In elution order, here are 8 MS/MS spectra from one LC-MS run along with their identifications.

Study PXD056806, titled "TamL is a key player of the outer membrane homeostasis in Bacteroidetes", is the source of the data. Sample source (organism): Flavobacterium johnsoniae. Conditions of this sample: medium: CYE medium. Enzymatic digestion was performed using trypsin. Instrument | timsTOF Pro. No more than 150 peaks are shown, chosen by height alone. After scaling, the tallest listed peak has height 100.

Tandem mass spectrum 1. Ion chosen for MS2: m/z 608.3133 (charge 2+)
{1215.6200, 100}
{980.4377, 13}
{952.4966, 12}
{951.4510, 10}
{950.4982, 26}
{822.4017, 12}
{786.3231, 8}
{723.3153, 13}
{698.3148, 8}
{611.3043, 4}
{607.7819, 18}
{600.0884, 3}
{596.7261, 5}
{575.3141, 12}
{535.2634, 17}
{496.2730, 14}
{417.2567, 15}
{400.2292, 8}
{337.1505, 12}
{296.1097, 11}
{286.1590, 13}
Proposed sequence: HQIFDGTNRK [90%]
Elemental formula: C52H82N18O16
Explained intensity: 52%
Backbone bonds with an ion: 4 of 9
Protein's organism: Flavobacterium johnsoniae
Identified fragments:
400.2292: y3-NH3
417.2567: y3
535.2634: b9++
698.3148: b6
950.4982: y8
1215.6200: prec

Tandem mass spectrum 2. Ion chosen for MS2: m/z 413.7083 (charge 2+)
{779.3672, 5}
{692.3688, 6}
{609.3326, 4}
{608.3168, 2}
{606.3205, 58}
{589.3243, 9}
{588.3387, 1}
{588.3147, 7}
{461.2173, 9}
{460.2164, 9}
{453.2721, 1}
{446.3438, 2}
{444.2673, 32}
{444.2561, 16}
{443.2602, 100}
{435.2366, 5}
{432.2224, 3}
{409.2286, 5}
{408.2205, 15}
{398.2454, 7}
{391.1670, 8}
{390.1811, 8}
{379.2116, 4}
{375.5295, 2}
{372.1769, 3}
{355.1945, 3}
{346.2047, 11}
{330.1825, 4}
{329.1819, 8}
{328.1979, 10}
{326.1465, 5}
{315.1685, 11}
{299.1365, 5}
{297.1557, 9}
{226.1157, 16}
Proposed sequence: GYYPQAK [98%]
Elemental formula: C39H55N9O11
Explained intensity: 60%
Backbone bonds with an ion: 3 of 6
Protein's organism: Flavobacterium johnsoniae
Identified fragments:
297.1557: internal PQA
328.1979: y3-H2O
329.1819: y3-NH3
330.1825: y3-NH3 13C
346.2047: y3
443.2602: y4
444.2673: y4 13C
460.2164: internal YPQA
606.3205: y5

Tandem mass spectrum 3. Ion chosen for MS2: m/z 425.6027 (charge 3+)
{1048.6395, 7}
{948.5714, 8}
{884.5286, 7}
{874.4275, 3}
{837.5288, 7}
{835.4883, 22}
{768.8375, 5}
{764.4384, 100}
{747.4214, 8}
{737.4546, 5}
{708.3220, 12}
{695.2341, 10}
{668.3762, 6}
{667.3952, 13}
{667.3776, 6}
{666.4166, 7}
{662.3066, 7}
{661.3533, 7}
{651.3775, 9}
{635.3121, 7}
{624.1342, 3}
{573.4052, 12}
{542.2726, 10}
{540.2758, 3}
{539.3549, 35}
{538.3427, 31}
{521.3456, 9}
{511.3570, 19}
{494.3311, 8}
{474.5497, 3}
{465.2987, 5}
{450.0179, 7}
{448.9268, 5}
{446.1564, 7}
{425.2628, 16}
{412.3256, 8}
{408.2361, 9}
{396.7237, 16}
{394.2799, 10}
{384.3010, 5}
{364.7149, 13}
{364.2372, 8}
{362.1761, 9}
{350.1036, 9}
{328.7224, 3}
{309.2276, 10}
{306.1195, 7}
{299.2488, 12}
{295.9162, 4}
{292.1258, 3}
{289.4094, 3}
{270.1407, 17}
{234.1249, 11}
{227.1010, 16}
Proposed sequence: KVVLAPELHIR [99%]
Elemental formula: C59H103N17O14
Explained intensity: 43%
Backbone bonds with an ion: 5 of 10
Identified fragments:
227.1010: internal PE
299.2488: a3
309.2276: b3-H2O
408.2361: y3-NH3
494.3311: b5-NH3
511.3570: b5
538.3427: y4
667.3952: y5
737.4546: b7
747.4214: y6-NH3
764.4384: y6
835.4883: y7
948.5714: y8

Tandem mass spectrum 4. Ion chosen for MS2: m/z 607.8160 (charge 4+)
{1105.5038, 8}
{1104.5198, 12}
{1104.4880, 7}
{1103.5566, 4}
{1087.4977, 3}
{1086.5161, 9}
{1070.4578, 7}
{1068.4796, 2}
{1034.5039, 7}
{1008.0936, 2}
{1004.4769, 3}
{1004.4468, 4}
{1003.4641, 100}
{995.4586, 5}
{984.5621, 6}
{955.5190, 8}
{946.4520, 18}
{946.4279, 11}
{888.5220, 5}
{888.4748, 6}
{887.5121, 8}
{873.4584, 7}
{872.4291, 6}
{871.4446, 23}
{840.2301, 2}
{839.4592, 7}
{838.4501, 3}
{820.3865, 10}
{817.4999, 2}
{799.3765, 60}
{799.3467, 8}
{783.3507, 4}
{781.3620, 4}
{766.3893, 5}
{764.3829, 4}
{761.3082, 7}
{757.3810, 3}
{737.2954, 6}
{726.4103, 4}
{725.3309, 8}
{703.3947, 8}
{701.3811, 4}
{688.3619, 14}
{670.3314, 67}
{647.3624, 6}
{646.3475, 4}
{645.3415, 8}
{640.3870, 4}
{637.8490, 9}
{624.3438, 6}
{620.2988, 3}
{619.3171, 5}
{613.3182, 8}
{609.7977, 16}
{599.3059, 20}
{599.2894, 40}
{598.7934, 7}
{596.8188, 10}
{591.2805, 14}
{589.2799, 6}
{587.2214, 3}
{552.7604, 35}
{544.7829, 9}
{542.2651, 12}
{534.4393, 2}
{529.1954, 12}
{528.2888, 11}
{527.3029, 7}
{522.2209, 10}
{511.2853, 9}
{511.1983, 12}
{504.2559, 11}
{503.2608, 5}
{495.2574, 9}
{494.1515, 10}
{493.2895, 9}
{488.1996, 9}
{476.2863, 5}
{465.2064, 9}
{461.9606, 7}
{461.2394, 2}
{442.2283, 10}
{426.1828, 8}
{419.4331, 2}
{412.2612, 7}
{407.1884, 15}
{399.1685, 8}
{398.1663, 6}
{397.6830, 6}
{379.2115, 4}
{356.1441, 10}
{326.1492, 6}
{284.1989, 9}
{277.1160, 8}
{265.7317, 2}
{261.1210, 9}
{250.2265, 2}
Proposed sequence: KNNAVIGGEGNGGIIYPELHYGR [90%]
Elemental formula: C107H166N32O33
Explained intensity: 7%
Backbone bonds with an ion: 6 of 22
Protein's organism: Flavobacterium johnsoniae
Identified fragments:
442.2283: b9++
527.3029: b5
640.3870: b6
645.3415: y5
646.3475: y5 13C
764.3829: y14-H2O++
871.4446: y7
1034.5039: y8

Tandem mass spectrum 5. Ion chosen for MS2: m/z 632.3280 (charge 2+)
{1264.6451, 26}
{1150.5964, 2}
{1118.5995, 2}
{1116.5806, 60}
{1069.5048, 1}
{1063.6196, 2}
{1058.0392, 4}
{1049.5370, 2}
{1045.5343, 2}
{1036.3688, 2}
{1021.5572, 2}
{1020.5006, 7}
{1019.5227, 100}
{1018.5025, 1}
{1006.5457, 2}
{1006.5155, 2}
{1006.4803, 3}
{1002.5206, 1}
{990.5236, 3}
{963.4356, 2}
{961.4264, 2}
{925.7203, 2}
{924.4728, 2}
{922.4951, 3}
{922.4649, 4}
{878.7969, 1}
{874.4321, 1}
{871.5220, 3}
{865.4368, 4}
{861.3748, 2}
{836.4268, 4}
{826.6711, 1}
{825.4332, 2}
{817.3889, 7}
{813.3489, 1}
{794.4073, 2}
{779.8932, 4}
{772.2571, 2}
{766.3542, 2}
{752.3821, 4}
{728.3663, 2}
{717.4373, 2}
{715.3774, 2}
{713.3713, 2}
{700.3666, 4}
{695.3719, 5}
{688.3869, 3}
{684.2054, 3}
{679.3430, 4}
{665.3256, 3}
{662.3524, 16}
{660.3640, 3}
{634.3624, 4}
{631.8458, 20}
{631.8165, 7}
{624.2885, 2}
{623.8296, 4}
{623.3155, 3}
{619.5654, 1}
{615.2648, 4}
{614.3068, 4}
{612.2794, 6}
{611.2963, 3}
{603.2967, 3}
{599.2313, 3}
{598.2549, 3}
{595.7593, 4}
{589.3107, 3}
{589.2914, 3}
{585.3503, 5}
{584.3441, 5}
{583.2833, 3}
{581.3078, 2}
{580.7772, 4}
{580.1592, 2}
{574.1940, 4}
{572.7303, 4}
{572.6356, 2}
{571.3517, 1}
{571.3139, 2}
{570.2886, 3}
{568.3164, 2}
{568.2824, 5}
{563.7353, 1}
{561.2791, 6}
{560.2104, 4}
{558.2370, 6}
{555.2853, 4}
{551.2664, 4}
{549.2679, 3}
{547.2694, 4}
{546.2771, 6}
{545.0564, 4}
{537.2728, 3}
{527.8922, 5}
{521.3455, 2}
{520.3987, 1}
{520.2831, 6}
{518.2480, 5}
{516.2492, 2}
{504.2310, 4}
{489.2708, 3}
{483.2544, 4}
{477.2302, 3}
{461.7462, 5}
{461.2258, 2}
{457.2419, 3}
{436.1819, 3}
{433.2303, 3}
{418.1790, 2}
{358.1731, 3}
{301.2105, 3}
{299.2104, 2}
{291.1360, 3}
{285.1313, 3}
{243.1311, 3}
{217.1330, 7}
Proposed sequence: FPPPYIIEC(+57.02)K [99%]
Elemental formula: C61H90N12O15S
Explained intensity: 38%
Backbone bonds with an ion: 6 of 9
Protein's organism: Flavobacterium johnsoniae
Identified fragments:
217.1330: a2
358.1731: internal PPY
418.1790: y3-H2O
436.1819: y3
461.7462: y7++
516.2492: internal IIEC(+57.02)
549.2679: y4
584.3441: internal PPYII
623.3155: prec-H2O++
662.3524: y5
715.3774: b6
922.4649: y7
1019.5227: y8
1116.5806: y9

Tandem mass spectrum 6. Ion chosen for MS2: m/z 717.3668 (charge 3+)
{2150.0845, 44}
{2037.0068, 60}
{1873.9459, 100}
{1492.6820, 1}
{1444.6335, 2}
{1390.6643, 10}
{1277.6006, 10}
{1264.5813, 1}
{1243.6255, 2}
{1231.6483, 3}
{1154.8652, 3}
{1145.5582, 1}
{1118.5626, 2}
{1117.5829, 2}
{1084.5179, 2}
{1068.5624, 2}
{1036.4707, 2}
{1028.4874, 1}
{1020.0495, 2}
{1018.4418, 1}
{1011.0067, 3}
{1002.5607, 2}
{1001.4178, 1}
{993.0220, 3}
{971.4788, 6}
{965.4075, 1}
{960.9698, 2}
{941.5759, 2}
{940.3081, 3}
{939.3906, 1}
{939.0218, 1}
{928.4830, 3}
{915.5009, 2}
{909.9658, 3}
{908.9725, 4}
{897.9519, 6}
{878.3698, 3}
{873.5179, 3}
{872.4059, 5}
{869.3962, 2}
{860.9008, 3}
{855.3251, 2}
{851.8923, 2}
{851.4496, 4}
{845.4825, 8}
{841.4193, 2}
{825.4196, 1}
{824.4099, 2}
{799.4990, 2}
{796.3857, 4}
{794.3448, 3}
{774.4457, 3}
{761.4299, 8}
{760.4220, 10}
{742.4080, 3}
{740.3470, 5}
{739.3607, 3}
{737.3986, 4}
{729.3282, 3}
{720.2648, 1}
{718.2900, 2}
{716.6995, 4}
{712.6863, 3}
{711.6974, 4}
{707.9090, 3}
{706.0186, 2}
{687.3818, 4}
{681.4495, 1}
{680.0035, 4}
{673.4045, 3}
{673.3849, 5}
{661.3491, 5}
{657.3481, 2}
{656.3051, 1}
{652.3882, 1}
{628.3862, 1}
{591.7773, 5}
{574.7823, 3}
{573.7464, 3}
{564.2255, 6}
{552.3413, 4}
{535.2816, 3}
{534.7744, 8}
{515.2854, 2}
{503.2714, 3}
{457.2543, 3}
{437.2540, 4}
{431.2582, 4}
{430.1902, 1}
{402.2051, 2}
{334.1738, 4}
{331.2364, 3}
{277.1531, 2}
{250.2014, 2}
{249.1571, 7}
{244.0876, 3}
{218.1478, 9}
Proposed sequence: IYGDDLDKLDELSNEVLAK [99%]
Elemental formula: C94H152N22O35
Explained intensity: 64%
Backbone bonds with an ion: 15 of 18
Identified fragments:
218.1478: y2
249.1571: a2
277.1531: b2
331.2364: y3
334.1738: b3
437.2540: y8++
564.2255: b5
574.7823: b10++
673.3849: y6
711.6974: prec-NH3+++
737.3986: y13++
739.3607: b13++
742.4080: y7-H2O
760.4220: y7
761.4299: y7 13C
796.3857: b14++
851.4496: y15++
851.8923: b15-H2O++
860.9008: b15++
873.5179: y8
908.9725: y16++
928.4830: y17-H2O++
1002.5607: y9
1117.5829: y10
1277.6006: b11
1390.6643: b12
1873.9459: y17
2037.0068: y18
2150.0845: prec

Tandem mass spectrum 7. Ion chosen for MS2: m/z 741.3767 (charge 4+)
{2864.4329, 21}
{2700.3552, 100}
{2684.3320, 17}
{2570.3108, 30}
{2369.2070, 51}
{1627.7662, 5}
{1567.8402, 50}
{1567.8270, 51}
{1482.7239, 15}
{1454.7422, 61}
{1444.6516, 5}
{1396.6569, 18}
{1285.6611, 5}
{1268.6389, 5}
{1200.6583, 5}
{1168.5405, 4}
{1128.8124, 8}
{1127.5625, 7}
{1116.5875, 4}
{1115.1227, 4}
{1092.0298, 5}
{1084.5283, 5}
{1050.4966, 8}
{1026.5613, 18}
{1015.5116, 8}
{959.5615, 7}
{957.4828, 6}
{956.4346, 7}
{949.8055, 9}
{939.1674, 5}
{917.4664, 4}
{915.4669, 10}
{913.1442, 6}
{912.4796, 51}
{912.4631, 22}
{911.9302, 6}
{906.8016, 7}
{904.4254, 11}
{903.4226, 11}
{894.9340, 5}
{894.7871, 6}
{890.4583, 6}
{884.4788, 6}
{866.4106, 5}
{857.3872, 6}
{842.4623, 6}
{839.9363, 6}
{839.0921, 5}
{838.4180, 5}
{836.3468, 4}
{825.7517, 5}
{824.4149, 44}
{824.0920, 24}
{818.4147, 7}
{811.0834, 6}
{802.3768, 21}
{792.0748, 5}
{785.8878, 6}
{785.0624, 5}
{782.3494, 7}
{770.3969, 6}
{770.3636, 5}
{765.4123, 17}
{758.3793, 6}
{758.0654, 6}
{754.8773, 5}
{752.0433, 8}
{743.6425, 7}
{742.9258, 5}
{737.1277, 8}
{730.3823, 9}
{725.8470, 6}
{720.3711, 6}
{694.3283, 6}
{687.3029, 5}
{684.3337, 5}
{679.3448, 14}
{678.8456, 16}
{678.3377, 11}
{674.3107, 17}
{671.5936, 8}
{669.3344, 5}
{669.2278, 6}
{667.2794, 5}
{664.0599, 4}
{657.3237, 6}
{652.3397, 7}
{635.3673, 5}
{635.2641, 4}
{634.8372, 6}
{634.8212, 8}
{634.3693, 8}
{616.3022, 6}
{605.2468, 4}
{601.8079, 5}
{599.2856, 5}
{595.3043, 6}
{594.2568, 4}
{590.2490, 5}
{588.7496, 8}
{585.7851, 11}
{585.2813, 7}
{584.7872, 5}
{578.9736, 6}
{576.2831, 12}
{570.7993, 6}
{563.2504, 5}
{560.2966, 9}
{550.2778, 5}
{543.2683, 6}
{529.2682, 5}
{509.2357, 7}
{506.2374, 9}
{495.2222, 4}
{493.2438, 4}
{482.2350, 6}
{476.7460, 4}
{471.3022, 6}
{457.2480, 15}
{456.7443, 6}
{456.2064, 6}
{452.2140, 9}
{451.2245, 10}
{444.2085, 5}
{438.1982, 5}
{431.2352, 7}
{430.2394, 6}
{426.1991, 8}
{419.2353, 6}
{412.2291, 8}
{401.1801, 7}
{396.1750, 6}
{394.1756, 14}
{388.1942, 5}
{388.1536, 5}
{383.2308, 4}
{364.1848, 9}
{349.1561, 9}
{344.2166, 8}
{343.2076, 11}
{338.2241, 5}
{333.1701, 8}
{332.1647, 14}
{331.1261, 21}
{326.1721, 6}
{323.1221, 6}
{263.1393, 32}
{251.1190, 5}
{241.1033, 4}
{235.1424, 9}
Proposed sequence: VYMVTPDKDFAQLVSENIFMYKPAR [99%]
Elemental formula: C136H208N32O38S2
Explained intensity: 42%
Backbone bonds with an ion: 16 of 24
Protein's organism: Flavobacterium johnsoniae
Identified fragments:
235.1424: a2
263.1393: b2
331.1261: internal SEN
332.1647: internal MVT
343.2076: y3
394.1756: b3
444.2085: internal SENI
456.2064: internal PDKD
456.7443: y7++
471.3022: y4
493.2438: b4
576.2831: b5-H2O
634.3693: y5
634.8212: y10++
669.3344: y11-H2O++
674.3107: internal PDKDFA
678.3377: y11++
678.8456: y11++ 13C
679.3448: y11++ 13C2
737.1277: prec-NH3++++
754.8773: b13++
758.0654: y19+++
765.4123: y6
824.0920: y21+++
839.9363: y14-NH3++
912.4631: b16++
912.4796: y7
957.4828: y16++
1127.5625: y19-H2O++
1268.6389: y10
1454.7422: y12
1567.8270: y13
2369.2070: y20
2700.3552: y23

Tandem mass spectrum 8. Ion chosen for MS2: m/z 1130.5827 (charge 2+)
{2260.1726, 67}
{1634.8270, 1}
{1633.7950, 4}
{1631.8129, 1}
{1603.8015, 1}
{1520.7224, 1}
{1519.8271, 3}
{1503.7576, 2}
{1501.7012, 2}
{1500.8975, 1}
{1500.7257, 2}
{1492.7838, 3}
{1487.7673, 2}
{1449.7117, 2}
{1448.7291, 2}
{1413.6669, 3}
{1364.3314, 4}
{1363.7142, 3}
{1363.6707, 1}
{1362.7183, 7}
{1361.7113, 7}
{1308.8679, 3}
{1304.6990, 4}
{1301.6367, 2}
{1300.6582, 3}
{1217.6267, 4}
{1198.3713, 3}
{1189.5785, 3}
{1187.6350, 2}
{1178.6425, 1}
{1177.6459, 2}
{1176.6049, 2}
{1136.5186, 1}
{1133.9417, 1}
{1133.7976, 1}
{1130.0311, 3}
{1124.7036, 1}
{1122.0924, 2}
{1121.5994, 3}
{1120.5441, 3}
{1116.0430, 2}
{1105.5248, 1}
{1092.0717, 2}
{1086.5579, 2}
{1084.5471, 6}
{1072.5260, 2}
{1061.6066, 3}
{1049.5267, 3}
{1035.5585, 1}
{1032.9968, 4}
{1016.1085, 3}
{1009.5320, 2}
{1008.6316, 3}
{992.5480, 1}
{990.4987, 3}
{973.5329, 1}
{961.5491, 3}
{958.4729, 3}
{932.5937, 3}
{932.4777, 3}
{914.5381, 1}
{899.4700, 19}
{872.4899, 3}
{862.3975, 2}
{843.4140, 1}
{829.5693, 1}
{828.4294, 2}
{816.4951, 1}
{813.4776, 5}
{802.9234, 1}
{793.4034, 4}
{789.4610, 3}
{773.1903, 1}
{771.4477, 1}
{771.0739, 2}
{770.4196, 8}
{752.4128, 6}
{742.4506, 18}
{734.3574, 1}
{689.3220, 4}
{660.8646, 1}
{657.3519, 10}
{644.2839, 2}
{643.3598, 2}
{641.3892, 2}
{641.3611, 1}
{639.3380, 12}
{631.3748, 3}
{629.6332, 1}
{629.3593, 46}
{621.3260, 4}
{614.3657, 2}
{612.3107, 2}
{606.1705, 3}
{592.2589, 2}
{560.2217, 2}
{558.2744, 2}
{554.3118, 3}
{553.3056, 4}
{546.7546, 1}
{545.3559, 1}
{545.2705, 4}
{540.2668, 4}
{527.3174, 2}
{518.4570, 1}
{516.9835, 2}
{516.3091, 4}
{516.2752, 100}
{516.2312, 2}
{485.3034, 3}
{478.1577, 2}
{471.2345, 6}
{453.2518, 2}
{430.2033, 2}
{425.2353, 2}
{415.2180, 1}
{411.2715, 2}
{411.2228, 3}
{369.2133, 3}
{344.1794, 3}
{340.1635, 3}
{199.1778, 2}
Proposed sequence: EIIDSVLEGQDTFALLPTGGGK [99%]
Elemental formula: C100H162N24O35
Explained intensity: 64%
Backbone bonds with an ion: 13 of 21
Identified fragments:
369.2133: internal LPTG
415.2180: internal IDSV
471.2345: b4
516.2752: y6
540.2668: b5-H2O
558.2744: b5
629.3593: y7
639.3380: b6-H2O
657.3519: b6
742.4506: y8
752.4128: b7-H2O
770.4196: b7
793.4034: y16-H2O++
813.4776: y9
899.4700: b8
1009.5320: y20++
1061.6066: y11
1084.5471: b10
1121.5994: prec-H2O++
1122.0924: prec-H2O++ 13C
1176.6049: y12
1304.6990: y13
1361.7113: y14
1362.7183: y14 13C
1363.7142: y14 13C2
1500.7257: b14-H2O
1501.7012: b14-NH3
1603.8015: y16
1631.8129: b15
2260.1726: prec